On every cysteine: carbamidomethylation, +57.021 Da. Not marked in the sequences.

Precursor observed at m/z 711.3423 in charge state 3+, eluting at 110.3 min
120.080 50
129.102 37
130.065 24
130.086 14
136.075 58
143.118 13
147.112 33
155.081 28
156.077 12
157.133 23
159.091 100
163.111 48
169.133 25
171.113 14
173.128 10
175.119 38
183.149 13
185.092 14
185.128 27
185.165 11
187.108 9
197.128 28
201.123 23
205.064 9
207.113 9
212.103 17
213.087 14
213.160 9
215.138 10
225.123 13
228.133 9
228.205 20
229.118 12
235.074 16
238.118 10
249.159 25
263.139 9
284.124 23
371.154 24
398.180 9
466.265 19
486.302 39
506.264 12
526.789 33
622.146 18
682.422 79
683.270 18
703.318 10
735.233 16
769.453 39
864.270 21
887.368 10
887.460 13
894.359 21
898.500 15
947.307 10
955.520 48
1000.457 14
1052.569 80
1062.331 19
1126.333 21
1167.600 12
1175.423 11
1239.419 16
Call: LYGM[+15.9949]SDPNWPGESPVPLTR (prob. 99%)
Molecular formula: C95H142N24O30S
Calculated monoisotopic mass: 2131.0044 Da
Matched intensity: 44%
Backbone bonds with an ion: 9 of 18
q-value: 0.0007
Protein match: Proto-oncogene tyrosine-protein kinase receptor Ret (RET, P07949)
Position in protein: 1061-1079
Species: Homo sapiens
Ion assignments: 159.091 immonium W | 1052.569 y10 | 682.422 y6 | 136.075 immonium Y | 955.520 y9 | 769.453 y7 | 486.302 y4 | 175.119 y1 | 526.789 y10++ | 249.159 a2 | 371.154 internal PGES | 284.124 internal PGE | 894.359 b8 | 683.270 b6 | 898.500 y8 | 398.180 internal PNW

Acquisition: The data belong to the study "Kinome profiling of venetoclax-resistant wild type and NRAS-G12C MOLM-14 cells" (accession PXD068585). Material from Homo sapiens was analysed. Sample details: strain: MOLM-14; material: cells; genotype: NRAS G12C; extract: multiplexed kinase inhibitor bead enrichment. Cleavage enzyme: trypsin. Measured on Q Exactive HF (HCD).